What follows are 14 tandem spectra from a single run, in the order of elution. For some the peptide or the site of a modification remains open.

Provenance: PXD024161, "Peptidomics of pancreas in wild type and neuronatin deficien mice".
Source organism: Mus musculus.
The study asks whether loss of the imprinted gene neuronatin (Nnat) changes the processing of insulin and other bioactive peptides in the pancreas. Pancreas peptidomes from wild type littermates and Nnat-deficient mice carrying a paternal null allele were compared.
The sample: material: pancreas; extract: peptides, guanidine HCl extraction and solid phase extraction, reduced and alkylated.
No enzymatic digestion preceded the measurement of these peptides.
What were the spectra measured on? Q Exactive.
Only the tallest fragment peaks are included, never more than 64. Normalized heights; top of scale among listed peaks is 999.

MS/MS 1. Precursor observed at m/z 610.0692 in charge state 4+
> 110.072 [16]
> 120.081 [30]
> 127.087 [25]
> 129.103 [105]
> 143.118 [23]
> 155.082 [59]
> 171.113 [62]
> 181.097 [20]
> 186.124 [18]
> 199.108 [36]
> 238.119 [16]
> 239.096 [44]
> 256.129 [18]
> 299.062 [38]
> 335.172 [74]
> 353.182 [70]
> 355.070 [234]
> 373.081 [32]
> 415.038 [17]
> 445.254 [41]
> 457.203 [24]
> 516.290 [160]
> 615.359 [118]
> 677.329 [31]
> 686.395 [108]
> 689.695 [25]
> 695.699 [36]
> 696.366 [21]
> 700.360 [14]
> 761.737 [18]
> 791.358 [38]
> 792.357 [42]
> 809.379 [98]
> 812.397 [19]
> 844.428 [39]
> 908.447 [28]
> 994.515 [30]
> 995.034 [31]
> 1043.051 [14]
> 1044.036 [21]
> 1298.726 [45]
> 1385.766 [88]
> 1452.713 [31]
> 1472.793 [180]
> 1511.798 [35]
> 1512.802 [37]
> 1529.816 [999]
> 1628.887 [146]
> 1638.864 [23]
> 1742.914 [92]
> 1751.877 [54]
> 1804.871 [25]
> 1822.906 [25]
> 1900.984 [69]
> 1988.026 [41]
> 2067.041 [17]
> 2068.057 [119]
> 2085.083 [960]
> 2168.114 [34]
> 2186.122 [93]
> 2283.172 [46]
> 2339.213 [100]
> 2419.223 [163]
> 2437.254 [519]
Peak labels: no assignments
What it could be: unassigned

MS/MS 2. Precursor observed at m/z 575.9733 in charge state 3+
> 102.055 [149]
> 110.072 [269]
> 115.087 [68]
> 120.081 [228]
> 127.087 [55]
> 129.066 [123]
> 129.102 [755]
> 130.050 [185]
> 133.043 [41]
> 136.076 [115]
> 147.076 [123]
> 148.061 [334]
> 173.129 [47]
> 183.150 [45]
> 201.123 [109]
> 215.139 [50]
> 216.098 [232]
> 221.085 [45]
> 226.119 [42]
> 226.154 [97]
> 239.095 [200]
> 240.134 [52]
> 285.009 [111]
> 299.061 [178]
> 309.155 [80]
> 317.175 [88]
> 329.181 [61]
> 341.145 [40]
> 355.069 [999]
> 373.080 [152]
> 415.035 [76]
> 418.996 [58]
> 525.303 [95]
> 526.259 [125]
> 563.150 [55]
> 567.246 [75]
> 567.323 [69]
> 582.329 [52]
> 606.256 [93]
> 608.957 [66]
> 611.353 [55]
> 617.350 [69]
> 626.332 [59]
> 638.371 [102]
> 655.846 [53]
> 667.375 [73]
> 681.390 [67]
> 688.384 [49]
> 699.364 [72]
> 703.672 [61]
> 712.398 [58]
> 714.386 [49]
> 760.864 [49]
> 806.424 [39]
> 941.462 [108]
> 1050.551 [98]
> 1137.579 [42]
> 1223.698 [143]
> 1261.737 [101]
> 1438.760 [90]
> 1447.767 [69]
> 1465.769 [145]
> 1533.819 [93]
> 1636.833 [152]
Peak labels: 148.061 y_1 | 688.384 y_6 | 655.846 y_13^2 | 699.364 y_14^2 | 216.098 b_2 | 329.181 b_3 | 941.462 b_10 | 1465.769 b_15 | 130.050 y_1-H2O | 1447.767 b_15-H2O | 102.055 imm E
What it could be: {"TNLSPKGGGEPKGELLE": "probable"}
Chemical formula: C74H124N20O27
Theoretical neutral mass: 1724.8945 Da
From protein: Superoxide dismutase [Mn], mitochondrial (Sod2, P09671)
Position in protein: 103-119

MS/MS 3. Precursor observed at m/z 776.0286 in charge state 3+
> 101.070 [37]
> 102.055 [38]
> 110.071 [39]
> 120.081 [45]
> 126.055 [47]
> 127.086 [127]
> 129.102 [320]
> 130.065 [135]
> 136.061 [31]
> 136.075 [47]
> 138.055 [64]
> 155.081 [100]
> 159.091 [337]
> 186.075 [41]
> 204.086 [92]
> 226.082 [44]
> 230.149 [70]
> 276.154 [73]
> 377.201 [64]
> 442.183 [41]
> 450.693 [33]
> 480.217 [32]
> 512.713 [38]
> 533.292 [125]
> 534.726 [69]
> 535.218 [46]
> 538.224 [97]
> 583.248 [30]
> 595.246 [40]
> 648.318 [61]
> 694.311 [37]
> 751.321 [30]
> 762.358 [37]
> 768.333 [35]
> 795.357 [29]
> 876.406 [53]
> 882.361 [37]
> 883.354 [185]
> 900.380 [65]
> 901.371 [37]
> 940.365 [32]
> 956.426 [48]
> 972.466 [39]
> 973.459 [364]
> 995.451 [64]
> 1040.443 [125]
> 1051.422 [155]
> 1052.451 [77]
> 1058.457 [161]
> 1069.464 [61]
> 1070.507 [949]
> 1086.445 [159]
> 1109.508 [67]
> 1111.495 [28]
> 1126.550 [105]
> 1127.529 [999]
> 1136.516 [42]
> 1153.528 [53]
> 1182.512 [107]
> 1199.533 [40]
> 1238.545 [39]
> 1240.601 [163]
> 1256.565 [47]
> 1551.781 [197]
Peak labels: no assignments
What it could be: no reliable match

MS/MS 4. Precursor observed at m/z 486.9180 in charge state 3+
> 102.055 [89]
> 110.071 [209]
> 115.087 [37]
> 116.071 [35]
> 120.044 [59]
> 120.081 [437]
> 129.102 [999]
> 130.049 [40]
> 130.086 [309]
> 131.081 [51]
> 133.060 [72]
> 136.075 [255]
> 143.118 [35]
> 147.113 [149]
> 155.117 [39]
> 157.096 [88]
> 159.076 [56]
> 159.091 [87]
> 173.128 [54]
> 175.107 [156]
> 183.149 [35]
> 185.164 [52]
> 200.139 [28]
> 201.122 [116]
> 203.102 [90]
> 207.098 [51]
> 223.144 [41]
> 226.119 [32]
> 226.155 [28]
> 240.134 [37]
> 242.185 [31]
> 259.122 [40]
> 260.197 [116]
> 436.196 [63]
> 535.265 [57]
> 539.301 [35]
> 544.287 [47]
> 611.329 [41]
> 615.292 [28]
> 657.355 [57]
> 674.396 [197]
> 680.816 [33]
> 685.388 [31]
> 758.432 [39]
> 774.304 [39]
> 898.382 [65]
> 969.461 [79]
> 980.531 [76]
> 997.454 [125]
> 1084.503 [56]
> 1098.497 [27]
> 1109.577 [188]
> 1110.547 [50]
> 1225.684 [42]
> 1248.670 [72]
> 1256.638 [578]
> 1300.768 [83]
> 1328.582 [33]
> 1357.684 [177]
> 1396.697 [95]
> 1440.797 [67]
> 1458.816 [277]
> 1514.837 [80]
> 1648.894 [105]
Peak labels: 147.113 y_1 | 260.197 y_2 | 980.531 y_8 | 1109.577 y_9 | 1256.638 y_10 | 1357.684 y_11 | 203.102 b_2 | 129.102 y_1-H2O | 130.086 y_1-NH3 | 242.185 y_2-H2O | 175.107 a_2 | 102.055 imm E | 120.081 imm F | 136.075 imm Y
What it could be: {"TTFEGRNMYVLK": "secure"}
Chemical formula: C65H103N17O19S
Theoretical neutral mass: 1457.7337 Da
From protein: Carboxypeptidase B (Cpb1, B2RS76)
Position in protein: 145-156

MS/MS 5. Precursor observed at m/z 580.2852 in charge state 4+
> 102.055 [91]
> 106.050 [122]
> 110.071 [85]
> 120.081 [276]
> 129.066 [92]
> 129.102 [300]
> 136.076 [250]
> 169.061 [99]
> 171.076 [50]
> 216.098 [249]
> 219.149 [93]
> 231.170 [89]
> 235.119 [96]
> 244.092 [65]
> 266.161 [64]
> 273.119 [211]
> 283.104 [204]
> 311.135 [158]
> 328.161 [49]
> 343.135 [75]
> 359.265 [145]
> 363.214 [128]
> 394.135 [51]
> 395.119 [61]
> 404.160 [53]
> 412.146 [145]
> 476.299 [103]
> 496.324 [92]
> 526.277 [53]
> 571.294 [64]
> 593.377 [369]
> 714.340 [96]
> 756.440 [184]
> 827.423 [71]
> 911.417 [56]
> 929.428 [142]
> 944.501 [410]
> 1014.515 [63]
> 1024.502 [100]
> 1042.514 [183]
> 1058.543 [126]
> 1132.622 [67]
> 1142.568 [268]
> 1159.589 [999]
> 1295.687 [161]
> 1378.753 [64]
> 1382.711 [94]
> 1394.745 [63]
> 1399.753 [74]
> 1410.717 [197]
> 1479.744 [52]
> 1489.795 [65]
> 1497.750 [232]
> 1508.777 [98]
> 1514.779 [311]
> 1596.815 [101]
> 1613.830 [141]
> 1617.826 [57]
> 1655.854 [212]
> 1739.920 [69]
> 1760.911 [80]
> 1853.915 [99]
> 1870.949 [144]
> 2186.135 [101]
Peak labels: 106.050 y_1 | 1399.753 y_12 | 1514.779 y_13 | 1760.911 y_15 | 1295.687 y_11-NH3 | 1497.750 y_13-NH3 | 1596.815 y_14-NH3 | 1870.949 y_16-H2O | 169.061 b_2-H2O | 283.104 b_3-H2O | 412.146 b_4-H2O | 102.055 a_1 | 273.119 a_3 | 110.071 imm H | 120.081 imm F | 136.076 imm Y
What it could be: {"EGNEQFVDSAKIIRHPNYNS": "probable"}
Chemical formula: C100H152N30O34
Theoretical neutral mass: 2317.1087 Da
From protein: Anionic trypsin-2 (Prss2, P07146)
Position in protein: 82-101

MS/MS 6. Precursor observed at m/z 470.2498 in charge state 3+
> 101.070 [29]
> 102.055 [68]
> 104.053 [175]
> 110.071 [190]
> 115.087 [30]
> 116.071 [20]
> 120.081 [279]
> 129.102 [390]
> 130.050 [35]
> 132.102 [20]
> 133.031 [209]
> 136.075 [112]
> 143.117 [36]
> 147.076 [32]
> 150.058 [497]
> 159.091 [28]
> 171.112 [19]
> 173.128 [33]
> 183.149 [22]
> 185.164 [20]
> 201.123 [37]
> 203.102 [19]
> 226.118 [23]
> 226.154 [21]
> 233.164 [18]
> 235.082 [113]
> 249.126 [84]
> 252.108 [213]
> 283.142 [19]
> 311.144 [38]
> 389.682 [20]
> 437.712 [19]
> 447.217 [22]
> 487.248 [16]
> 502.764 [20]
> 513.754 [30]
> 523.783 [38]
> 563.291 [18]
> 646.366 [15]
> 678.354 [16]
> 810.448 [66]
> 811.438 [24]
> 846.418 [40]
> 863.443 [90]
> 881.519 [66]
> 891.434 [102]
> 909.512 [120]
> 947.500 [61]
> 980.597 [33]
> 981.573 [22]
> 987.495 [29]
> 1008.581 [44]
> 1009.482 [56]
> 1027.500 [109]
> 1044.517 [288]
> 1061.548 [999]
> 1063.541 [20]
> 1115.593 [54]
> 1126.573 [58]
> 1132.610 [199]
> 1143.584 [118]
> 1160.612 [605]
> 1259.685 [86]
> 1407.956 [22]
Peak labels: 150.058 y_1 | 249.126 y_2 | 252.108 b_2 | 389.682 b_7^2 | 891.434 b_8 | 502.764 b_9^2 | 1061.548 b_10 | 1160.612 b_11 | 1259.685 b_12 | 235.082 b_2-NH3 | 437.712 b_8-NH3^2 | 987.495 b_9-NH3 | 1044.517 b_10-NH3 | 1143.584 b_11-NH3 | 863.443 a_8 | 1132.610 a_11 | 143.117 IG-CO internal | 171.112 IG internal | 102.055 imm E | 104.053 imm M | 110.071 imm H
What it could be: {"NHGSERPIIGVVM": "secure"}
Chemical formula: C60H101N19O18S
Theoretical neutral mass: 1407.7293 Da
From protein: Gamma-glutamyl hydrolase (Ggh, Q9Z0L8)
Position in protein: 28-40

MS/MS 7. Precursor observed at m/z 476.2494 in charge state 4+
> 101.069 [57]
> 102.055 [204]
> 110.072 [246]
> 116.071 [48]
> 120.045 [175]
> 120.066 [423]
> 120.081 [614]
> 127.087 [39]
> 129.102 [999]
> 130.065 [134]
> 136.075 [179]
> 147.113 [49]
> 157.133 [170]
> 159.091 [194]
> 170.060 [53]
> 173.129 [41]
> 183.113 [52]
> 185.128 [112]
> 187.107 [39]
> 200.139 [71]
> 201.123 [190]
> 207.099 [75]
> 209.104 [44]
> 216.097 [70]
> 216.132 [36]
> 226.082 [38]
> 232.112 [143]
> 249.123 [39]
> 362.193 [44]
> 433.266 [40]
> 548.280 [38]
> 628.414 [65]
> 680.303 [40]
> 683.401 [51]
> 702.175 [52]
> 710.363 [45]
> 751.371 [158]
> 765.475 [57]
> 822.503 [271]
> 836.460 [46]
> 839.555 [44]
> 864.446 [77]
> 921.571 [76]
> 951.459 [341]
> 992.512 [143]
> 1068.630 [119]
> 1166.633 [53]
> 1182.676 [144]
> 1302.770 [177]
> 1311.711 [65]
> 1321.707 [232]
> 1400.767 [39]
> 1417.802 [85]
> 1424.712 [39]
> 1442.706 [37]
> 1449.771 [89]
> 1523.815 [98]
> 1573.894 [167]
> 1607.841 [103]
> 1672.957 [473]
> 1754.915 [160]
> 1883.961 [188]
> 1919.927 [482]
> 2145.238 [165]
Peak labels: 120.066 y_1 | 710.363 y_5 | 185.128 b_2 | 751.371 b_7 | 864.446 b_8 | 992.512 b_9 | 1449.771 b_13 | 102.055 y_1-H2O | 249.123 y_2-H2O | 1442.706 y_12-H2O | 157.133 a_2 | 836.460 a_8 | 110.072 imm H | 120.081 imm F | 159.091 imm W
What it could be: {"LAKEGDHLQISKEWFT": "probable"}
Chemical formula: C87H132N22O26
Theoretical neutral mass: 1900.9683 Da
From protein: Palmitoyl-protein thioesterase 1 (Ppt1, O88531)
Position in protein: 283-298

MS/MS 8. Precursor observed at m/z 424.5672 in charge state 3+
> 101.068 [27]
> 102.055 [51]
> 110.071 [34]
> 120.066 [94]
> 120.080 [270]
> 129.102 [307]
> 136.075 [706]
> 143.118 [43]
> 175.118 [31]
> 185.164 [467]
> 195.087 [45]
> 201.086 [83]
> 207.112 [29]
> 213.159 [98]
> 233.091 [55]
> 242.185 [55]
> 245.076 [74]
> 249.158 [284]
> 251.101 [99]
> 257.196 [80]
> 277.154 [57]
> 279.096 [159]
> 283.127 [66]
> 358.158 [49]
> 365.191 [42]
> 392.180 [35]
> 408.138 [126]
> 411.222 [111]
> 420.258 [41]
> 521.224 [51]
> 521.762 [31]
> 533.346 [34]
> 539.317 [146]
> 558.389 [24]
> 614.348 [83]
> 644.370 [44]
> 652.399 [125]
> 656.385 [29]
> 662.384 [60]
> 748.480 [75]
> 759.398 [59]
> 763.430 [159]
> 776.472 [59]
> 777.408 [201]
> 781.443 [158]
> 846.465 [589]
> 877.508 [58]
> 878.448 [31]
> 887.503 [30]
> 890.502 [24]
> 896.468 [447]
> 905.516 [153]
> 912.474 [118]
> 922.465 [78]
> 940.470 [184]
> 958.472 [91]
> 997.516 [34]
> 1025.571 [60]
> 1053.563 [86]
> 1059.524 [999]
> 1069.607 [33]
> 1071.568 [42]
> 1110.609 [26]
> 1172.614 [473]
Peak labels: 120.066 y_1 | 283.127 y_2 | 411.222 y_3 | 539.317 y_4 | 652.399 y_5 | 781.443 y_6 | 896.468 y_7 | 1059.524 y_8 | 1172.614 y_9 | 213.159 b_2 | 102.055 y_1-H2O | 763.430 y_6-H2O | 185.164 a_2 | 242.185 IK internal | 245.076 DE internal | 249.158 LY-CO internal | 251.101 YD-CO internal | 257.196 KK internal | 277.154 LY internal | 279.096 YD internal | 358.158 DEI internal | 392.180 LYD internal | 408.138 YDE internal | 420.258 KKY internal | 521.224 LYDE internal | 533.346 IKKY internal | 136.075 imm Y
What it could be: {"VLYDEIKKYT": "probable"}
Chemical formula: C60H94N12O18
Theoretical neutral mass: 1270.6809 Da

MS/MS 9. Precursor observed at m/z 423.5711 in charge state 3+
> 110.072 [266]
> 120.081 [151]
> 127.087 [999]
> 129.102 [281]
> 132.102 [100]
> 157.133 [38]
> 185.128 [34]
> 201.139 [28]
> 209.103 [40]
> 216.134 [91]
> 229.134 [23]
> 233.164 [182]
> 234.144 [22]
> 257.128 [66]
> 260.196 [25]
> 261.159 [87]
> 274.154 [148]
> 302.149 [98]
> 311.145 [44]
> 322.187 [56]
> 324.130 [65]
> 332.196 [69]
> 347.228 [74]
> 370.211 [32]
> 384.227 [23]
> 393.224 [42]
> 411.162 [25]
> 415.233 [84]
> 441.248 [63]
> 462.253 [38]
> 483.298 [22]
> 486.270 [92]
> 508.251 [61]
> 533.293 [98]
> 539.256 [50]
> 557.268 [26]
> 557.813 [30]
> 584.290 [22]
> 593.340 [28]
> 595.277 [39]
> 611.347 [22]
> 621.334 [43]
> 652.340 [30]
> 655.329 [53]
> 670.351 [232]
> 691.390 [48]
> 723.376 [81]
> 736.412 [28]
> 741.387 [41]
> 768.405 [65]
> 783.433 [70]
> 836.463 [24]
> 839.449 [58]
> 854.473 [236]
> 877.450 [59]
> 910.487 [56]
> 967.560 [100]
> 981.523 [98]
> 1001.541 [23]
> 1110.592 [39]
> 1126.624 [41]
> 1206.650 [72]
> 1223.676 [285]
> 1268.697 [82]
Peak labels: 132.102 y_1 | 370.211 y_3 | 441.248 y_4 | 741.387 y_7 | 854.473 y_8 | 1001.541 y_9 | 415.233 b_4 | 723.376 y_7-H2O | 836.463 y_8-H2O | 611.347 b_6-H2O | 1268.697 parent | 110.072 imm H | 120.081 imm F
What it could be: {"VAPFLTAQATHL": "probable"}
Chemical formula: C59H93N15O16
Theoretical neutral mass: 1267.6925 Da
From protein: Ryanodine receptor 1 (Ryr1, E9PZQ0)
Position in protein: 672-683

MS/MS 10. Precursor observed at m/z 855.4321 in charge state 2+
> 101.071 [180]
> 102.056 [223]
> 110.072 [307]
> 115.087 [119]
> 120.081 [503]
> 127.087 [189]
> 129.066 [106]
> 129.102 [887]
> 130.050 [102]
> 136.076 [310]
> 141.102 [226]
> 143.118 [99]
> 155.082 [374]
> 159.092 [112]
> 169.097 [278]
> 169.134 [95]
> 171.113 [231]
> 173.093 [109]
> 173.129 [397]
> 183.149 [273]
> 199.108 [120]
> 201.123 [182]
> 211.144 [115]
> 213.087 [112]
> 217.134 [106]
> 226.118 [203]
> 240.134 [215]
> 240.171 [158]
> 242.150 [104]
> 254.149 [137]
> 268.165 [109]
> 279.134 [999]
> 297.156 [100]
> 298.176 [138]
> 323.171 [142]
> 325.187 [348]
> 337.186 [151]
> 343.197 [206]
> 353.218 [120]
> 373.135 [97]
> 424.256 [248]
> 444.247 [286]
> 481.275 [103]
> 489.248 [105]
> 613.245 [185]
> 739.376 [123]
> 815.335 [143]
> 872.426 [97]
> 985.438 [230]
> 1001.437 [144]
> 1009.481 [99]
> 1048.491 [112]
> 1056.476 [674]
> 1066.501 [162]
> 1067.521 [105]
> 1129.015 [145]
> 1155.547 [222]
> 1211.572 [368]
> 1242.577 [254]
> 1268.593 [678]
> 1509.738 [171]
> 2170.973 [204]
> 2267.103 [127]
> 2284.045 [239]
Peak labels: 815.335 y_8 | 1001.437 y_10 | 1211.572 y_12 | 1268.593 y_13 | 171.113 b_2 | 242.150 b_3 | 343.197 b_4 | 325.187 b_4-H2O | 424.256 b_5-H2O | 481.275 b_6-H2O | 143.118 a_2 | 254.149 VGP internal | 268.165 GPI internal | 298.176 PIS internal | 110.072 imm H
What it could be: {"AVATVGPISVAMDASHPS": "probable"}
Chemical formula: C73H120N20O25S
Theoretical neutral mass: 1708.8454 Da

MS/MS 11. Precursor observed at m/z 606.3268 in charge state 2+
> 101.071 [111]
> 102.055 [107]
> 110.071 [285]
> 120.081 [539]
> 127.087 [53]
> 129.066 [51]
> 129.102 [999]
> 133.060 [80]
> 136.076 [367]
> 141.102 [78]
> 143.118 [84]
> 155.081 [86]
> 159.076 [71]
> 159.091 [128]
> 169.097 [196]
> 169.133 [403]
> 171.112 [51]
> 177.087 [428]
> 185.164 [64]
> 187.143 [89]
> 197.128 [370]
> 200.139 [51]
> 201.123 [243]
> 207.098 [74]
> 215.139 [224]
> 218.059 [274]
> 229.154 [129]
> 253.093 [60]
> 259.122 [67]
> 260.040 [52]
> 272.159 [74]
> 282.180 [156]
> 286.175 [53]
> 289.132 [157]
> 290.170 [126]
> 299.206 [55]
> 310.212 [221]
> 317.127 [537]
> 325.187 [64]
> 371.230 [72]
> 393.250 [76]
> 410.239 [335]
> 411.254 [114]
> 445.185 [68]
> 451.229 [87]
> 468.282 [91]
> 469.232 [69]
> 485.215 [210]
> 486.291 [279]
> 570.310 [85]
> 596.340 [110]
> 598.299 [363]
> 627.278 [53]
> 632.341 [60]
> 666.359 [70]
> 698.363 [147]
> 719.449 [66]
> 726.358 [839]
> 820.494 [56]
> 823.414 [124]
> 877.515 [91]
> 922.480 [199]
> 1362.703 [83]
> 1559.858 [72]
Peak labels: 177.087 y_2 | 290.170 y_3 | 486.291 y_5 | 218.059 b_2 | 317.127 b_3 | 485.215 b_5 | 598.299 b_6 | 726.358 b_7 | 823.414 b_8 | 922.480 b_9 | 159.076 y_2-H2O | 272.159 y_3-H2O | 371.230 y_4-H2O | 468.282 y_5-H2O | 596.340 y_6-H2O | 877.515 y_9-H2O | 289.132 a_3 | 698.363 a_7 | 282.180 PAI internal | 310.212 PVL internal | 325.187 QPV internal | 410.239 PAIQ internal | 101.071 imm Q
What it could be: {"C(cam)GVPAIQPVLTG": "secure"}
Chemical formula: C53H90N14O16S
Theoretical neutral mass: 1210.6380 Da
From protein: Chymotrypsinogen B (Ctrb1, Q9CR35)
Position in protein: 19-30

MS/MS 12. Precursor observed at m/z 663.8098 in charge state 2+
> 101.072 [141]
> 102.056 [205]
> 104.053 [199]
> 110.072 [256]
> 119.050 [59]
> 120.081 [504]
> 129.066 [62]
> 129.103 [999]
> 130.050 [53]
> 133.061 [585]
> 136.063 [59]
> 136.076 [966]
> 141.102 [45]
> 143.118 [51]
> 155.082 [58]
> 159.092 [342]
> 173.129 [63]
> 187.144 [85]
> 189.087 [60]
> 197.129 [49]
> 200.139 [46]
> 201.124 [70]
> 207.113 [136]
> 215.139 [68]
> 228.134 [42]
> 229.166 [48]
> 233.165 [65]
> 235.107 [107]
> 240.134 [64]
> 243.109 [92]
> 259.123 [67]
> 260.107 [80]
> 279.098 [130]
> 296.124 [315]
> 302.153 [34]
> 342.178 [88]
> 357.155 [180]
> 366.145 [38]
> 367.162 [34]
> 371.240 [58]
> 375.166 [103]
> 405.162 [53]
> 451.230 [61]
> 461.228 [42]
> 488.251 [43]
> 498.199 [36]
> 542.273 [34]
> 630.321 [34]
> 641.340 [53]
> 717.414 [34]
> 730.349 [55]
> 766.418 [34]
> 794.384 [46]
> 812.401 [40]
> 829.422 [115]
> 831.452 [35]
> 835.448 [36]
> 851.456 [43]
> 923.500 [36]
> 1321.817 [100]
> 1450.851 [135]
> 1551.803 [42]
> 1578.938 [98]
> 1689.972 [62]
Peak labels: 133.061 y_1 | 296.124 y_2 | 367.162 y_3 | 498.199 y_4 | 189.087 b_2 | 375.166 b_3 | 488.251 b_4 | 730.349 b_6 | 829.422 b_7 | 279.098 y_2-NH3 | 357.155 b_3-H2O | 812.401 b_7-NH3 | 200.139 IN-CO internal | 207.113 AY-CO internal | 228.134 IN internal | 235.107 AY internal | 243.109 NQ internal | 302.153 VMA internal | 342.178 NQV internal | 366.145 MAY internal | 542.273 WINQ internal | 101.072 imm Q | 104.053 imm M | 136.076 imm Y | 159.092 imm W
What it could be: {"STWINQVMAYN": "secure"}
Chemical formula: C59H87N15O18S
Theoretical neutral mass: 1325.6074 Da
From protein: Chymopasin (Ctrl, Q9ER05)
Position in protein: 254-264

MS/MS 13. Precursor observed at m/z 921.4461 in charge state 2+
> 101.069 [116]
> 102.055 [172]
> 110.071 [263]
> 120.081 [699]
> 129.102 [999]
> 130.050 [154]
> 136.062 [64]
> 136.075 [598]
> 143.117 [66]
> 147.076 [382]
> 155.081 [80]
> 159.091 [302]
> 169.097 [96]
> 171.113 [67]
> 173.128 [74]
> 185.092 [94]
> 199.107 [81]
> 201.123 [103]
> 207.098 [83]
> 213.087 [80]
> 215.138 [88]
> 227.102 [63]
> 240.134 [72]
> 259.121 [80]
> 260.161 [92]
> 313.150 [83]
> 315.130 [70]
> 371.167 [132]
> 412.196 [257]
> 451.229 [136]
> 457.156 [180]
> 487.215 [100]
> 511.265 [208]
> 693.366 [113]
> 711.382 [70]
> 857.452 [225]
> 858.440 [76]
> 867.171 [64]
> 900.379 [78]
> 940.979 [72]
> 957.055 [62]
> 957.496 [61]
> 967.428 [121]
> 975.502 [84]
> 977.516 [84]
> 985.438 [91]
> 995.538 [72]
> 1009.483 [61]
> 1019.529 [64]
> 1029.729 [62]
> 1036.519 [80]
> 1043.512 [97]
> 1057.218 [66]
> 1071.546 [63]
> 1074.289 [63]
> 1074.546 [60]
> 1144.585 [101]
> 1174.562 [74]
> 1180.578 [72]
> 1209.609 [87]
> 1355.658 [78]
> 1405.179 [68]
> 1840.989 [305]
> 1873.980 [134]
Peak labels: 147.076 y_1 | 260.161 y_2 | 857.452 y_7 | 1144.585 y_9 | 315.130 b_3 | 487.215 b_5 | 985.438 b_9 | 130.050 y_1-NH3 | 967.428 b_9-H2O | 313.150 TPN internal | 412.196 PWQ internal | 511.265 PWQV internal | 711.382 PWQVSL internal | 102.055 imm E | 159.091 imm W
What it could be: {"GQEATPNTWPWQVSLQ": "probable"}
Chemical formula: C83H120N22O26
Theoretical neutral mass: 1840.8744 Da
From protein: Chymotrypsin-like elastase family member 2A (Cela2a, P05208)
Position in protein: 34-49

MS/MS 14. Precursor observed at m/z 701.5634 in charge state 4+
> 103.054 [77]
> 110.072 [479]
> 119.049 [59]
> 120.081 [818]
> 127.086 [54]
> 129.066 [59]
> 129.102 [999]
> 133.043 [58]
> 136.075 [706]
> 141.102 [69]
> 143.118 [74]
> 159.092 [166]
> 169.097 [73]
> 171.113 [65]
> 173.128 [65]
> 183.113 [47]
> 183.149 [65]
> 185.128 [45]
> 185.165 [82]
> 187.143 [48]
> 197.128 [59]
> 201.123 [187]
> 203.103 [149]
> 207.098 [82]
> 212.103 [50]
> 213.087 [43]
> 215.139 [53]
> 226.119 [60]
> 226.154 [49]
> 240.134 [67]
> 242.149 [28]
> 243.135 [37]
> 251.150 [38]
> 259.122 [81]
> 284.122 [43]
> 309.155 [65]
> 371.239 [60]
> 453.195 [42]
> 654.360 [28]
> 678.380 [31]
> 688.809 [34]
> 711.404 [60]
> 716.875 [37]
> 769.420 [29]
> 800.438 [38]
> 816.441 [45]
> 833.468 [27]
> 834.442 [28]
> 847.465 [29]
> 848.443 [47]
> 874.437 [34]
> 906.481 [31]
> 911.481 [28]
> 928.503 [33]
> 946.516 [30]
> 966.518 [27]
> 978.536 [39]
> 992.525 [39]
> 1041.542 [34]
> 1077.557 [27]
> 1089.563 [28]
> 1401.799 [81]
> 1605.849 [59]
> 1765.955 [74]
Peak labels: no assignments
What it could be: unknown